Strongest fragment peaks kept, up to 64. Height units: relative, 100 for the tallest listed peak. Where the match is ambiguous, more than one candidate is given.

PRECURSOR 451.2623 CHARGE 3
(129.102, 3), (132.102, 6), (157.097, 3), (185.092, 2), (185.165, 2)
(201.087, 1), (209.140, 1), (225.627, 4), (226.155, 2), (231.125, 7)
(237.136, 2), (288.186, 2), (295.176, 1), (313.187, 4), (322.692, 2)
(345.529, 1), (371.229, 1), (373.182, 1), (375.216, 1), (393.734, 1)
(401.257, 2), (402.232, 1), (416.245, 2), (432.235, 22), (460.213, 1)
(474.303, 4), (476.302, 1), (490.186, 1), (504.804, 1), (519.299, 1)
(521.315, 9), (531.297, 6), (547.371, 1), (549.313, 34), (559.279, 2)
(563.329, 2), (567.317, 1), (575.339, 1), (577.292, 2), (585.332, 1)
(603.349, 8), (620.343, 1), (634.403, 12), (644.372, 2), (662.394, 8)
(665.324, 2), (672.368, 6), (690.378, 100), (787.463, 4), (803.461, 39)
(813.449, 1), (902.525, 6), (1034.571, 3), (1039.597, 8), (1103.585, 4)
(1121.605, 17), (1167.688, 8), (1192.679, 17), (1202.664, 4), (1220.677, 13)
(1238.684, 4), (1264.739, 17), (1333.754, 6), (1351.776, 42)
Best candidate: SPKHVLSERSVL 99%
Molecular formula: C59H102N18O18
Calculated monoisotopic mass: 1350.7619 Da
Backbone bonds with an ion: 11 of 11
Order not fixed by the main ion series: none
Fragment matches: y1 132.102 | b3 2+ 157.097 | b2 185.092 | int(HV-CO) 209.140 | b4 2+ 225.627 | int(PK) 226.155 | int(HV) 237.136 | b3-H2O 295.176 | b3 313.187 | b6-H2O 2+ 322.692 | int(SER) 373.182 | b7 2+ 375.216 | y7 2+ 402.232 | b4-H2O 432.235 | int(SERS) 460.213 | y4 474.303 | b5-H2O 531.297 | b5 549.313 | y10-H2O 2+ 575.339 | y5-H2O 585.332 | y5 603.349 | a6 634.403 | b6 662.394 | y6-H2O 672.368 | y6 690.378 | y7 803.461 | y8 902.525 | b9 1034.571 | y9 1039.597 | b10-H2O 1103.585 | b10 1121.605 | y10 1167.688 | a11 1192.679 | b11-H2O 1202.664 | b11 1220.677 | y11 1264.739 | precursor 1351.776

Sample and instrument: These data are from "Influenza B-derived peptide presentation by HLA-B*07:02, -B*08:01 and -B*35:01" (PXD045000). The sample comes from Homo sapiens. Conditions of this sample: strain: C1R.B*07:02; material: B-lymphoblastoid cells; genotype: transfected with HLA-B*07:02; treatment: uninfected; extract: HLA class I peptides immunopurified with W6/32 antibody; fraction: pool 5. No digest: the peptides were measured without adding a protease. Data were collected on Q Exactive.